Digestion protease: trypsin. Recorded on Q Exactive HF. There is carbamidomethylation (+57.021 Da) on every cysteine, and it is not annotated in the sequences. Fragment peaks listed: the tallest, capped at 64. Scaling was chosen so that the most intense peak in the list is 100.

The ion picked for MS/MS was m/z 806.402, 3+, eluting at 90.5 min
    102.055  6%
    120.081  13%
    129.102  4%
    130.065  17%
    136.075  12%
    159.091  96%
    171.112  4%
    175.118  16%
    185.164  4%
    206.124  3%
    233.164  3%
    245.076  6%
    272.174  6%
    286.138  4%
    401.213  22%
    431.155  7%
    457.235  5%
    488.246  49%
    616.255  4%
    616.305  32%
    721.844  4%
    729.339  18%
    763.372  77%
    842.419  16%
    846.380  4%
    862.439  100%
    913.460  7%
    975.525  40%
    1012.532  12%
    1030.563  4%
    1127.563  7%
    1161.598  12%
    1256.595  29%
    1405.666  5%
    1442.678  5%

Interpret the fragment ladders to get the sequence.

The precursor m/z of 806.402 at charge 3+ translates to a neutral mass of 2416.184 Da.

y series | from C-terminus | start H2O + H+ (19.018):
y1 175.118: +156.100 = R
y3 401.213: +226.095 = perhaps E + P (order unknown)
y4 488.246: +87.033 = S
y5 616.305: +128.059 = Q
y6 763.372: +147.067 = F
y7 862.439: +99.067 = V
y8 975.525: +113.086 = L/I
y9 1161.598: +186.073 = W
y11 1405.666: +244.068 = perhaps D + E (order unknown)
Spacing between the final y ion and MH+: 1011.53 = a stretch that the mass alone does not identify

b ladder (N-terminus first), start = proton (1.007):
b 616.255: +615.248 = a stretch that the mass alone does not identify
b 729.339: +113.084 = L/I
b 842.419: +113.080 = L/I
b 913.460: +71.041 = A
b 1012.532: +99.072 = V
b 1127.563: +115.031 = D
b 1256.595: +129.032 = E
b 1442.678: +186.083 = W

So far the sequence reads [gap 615.248]LLAVDEWLVFQS[gap 226.095]R, with masses in place of the unread parts. Read L as L or I.

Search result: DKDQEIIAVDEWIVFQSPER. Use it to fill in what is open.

The gap of 615.248 is DKDQE, calculated 615.250.
The gap of 226.095 is PE, calculated 226.095.
Calculated mass 2416.191 Da; observed 2416.184 Da.

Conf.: 99%
Ions assigned:
  102.055 imm E
  120.081 imm F
  159.091 imm W
  171.112 AV internal
  175.118 y1
  245.076 DE internal
  286.138 AVD internal
  401.213 y3
  431.155 DEW internal
  457.235 b8(2+)
  488.246 y4
  616.255 b5
  616.305 y5
  721.844 b12(2+)
  729.339 b6
  763.372 y6
  842.419 b7
  862.439 y7
  913.460 b8
  975.525 y8
  1012.532 b9
  1127.563 b10
  1161.598 y9
  1256.595 b11
  1405.666 y11
  1442.678 b12